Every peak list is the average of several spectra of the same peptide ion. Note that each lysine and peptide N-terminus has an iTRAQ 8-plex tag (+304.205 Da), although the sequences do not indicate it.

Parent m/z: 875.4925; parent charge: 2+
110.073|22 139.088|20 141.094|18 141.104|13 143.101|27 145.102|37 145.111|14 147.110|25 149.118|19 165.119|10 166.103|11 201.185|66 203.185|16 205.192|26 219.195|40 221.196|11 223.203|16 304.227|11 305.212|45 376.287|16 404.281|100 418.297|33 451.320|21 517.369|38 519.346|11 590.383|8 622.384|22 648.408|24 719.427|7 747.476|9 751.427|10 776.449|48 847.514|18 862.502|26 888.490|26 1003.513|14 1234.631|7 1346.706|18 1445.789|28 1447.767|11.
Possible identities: {"VIMVDHEGNK": "99%"}
Molecular formula: C62[13C]14H128N20[15N]2O22S | Bonds covered: 8 of 9 | Protein: Phosphoglucosamine mutase (glmM, P31120) | Residues: 247-256 | Residues the ladder does not order: G8-N9
What each peak is: {"404.281": "b1+", "305.212": "intact tag", "517.369": "b2+", "862.502": "b5+", "888.490": "y5+", "648.408": "b3+", "110.073": "Imm-H", "622.384": "y3+", "451.320": "y1+", "1346.706": "y9+", "376.287": "a1+", "1003.513": "y6+", "751.427": "y4+", "747.476": "b4+"}

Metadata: The sample is from Escherichia coli. Precursors were fragmented using HCD.